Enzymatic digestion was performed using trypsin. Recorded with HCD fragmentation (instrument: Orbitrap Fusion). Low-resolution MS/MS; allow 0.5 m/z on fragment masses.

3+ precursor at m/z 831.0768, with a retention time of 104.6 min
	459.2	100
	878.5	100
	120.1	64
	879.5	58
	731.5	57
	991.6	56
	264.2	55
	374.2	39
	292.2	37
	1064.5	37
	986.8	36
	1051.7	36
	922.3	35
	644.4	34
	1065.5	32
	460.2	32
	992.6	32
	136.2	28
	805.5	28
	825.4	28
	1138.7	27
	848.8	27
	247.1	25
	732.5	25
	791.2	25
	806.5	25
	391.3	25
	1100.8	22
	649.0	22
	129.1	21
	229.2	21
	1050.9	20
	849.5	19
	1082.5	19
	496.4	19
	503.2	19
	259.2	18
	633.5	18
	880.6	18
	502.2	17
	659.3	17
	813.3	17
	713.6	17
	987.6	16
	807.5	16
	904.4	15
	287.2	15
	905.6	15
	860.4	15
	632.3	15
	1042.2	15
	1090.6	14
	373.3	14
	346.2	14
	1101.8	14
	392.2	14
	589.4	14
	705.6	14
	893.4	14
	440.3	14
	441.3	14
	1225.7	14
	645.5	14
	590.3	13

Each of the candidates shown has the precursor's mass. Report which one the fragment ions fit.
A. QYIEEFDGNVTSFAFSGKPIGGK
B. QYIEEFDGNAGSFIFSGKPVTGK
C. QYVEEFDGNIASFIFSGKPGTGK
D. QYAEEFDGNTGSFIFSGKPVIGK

The answer is C, QYVEEFDGNIASFIFSGKPGTGK.

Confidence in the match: 99%
Annotated peaks:
120.1  F immonium
129.1  y1-H2O
136.2  Y immonium
264.2  a2
292.2  b2
373.3  b3-H2O
374.2  b3-NH3
391.3  b3
459.2  y5
460.2  y5 isotope
496.4  y10++
502.2  b4-H2O
503.2  b4-NH3
632.3  b5-NH3
644.4  y7
645.5  y7 isotope
649.0  y13++
705.6  y14++
731.5  y8
732.5  y8 isotope
791.2  y16++
825.4  prec-H2O+++
848.8  y17++
878.5  y9
879.5  y9 isotope
893.4  b7-H2O
922.3  y18++
986.8  y19++
991.6  y10
992.6  y10 isotope
1042.2  y20-H2O++
1064.5  b9-H2O
1082.5  b9
1100.8  y21++
1138.7  y11
1225.7  y12